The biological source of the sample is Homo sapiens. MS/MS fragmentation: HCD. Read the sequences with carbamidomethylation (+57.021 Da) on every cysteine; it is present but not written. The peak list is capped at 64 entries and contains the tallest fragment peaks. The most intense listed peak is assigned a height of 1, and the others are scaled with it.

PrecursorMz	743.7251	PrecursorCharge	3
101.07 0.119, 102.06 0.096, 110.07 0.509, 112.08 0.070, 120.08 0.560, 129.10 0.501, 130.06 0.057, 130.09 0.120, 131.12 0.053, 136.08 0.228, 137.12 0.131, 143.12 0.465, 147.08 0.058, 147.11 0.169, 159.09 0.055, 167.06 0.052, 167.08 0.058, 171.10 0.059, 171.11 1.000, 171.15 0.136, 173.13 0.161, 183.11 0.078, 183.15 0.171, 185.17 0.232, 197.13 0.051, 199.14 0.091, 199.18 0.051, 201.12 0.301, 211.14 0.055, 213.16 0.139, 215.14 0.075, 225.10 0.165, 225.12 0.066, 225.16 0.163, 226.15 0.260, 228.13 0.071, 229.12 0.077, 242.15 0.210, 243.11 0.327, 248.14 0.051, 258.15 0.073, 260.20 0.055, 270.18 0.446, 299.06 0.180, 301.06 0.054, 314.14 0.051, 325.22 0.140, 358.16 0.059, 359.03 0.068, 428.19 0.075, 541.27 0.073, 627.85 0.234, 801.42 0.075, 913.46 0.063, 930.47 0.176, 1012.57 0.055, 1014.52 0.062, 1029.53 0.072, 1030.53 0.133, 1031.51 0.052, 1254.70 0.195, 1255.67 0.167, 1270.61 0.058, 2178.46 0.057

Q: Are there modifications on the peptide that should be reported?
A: No.

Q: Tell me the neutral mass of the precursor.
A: Computed: 2228.153 Da. Method: (m/z − 1.00728) × 3.

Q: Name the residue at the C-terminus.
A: Serine (S)

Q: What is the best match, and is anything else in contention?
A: VAVIQFSDDPKVEFLLNAHS
Confidence: high, 99%

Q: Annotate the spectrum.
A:
b2+ 171.11
Imm-F 120.08
Imm-H 110.07
a2+ 143.12
b3+ 270.18
y2+ 243.11
internal VE-CO 201.12
internal PK 226.15
y11++ 627.85
internal VI-CO 185.17
internal IQ 242.15
y8+ 930.47
y2-H2O+ 225.10
internal PKV 325.22
internal VI 213.16
Imm-Q 101.07
Imm-E 102.06
internal VE 229.12
y7+ 801.42
y4+ 428.19
y5+ 541.27
y9+ 1029.53
internal LN 228.13
y3+ 314.14

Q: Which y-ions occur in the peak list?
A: y2, y3, y4, y5, y7, y8, y9 and y11.